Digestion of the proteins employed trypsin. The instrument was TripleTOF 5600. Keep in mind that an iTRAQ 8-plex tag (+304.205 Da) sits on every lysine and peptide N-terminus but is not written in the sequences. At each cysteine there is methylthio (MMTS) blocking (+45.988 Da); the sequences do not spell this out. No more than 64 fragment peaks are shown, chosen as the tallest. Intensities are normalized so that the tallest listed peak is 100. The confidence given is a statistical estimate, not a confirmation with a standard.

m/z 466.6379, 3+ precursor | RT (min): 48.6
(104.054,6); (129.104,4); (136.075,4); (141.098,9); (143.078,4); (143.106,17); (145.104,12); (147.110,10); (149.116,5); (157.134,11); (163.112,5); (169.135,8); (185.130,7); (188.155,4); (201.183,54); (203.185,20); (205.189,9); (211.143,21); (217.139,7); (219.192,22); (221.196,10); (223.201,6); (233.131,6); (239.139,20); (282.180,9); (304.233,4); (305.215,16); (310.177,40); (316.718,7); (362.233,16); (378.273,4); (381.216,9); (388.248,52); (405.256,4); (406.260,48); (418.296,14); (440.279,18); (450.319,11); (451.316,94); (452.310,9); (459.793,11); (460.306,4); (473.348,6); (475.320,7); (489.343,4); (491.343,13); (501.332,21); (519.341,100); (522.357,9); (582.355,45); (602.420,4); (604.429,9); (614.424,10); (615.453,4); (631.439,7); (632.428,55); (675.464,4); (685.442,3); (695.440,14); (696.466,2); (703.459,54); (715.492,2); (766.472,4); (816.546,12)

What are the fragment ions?
| m/z | ion |
|---|---|
| 451.316 | y(1) |
| 582.355 | y(2) |
| 695.440 | y(3) |
| 766.472 | y(4) |
| 440.279 | y(5) 2+ |
| 406.260 | b(1) |
| 519.341 | b(2) |
| 632.428 | b(3) |
| 703.459 | b(4) |
| 816.546 | b(5) |
| 501.332 | b(2)-H2O |
| 614.424 | b(3)-H2O |
| 685.442 | b(4)-H2O |
| 491.343 | a(2) |
| 604.429 | a(3) |
| 675.464 | a(4) |
| 157.134 | internal LA-CO |
| 185.130 | internal LA |
| 104.054 | imm M |

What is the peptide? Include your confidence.
TILALMK 0.99

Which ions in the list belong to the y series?
y1, y2, y3, y4 and y5.

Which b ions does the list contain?
b1, b2, b3, b4 and b5.